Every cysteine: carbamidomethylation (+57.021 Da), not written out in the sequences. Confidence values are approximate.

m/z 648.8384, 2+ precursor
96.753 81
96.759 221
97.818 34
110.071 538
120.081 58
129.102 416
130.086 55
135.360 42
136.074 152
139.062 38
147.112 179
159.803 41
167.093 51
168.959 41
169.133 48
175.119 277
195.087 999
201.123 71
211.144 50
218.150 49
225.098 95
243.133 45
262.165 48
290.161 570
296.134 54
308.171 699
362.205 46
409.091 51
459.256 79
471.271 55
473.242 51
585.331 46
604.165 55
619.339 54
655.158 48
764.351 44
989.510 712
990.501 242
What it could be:
1) HGIPICVASGSAK (confidence 99%)
Elemental formula: C55H93N17O17S
Calculated mass: 1295.6656 Da
Precursor error: -2.6 ppm
Matched intensity: 70%
Cleavages seen: 6 of 12
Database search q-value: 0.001
Protein match: pseudouridine 5'-phosphatase (TRIADDRAFT_33235, B3SCH6)
Position in protein: 102-114
Precursor neutral mass: 1295.662 Da
Residues the ladder does not order: H1-G2, P4-C6, V7-S9, G10-S11
Ion assignments: immonium H (110.071); y(1)-H2O (129.102); y(1)-NH3 (130.086); y(1) (147.112); a(2) (167.093); b(2) (195.087); y(2)-NH3 (201.123); int. IP (211.144); y(2) (218.150); b(3)-H2O (290.161); b(3) (308.171); y(4) (362.205); y(7) (619.339); y(10) (989.510)

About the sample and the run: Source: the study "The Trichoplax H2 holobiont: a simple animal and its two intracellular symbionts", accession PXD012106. Species: Trichoplax sp. H2. The sample: material: whole animals. Proteolysis: trypsin. How were the spectra acquired? On Q Exactive, using HCD.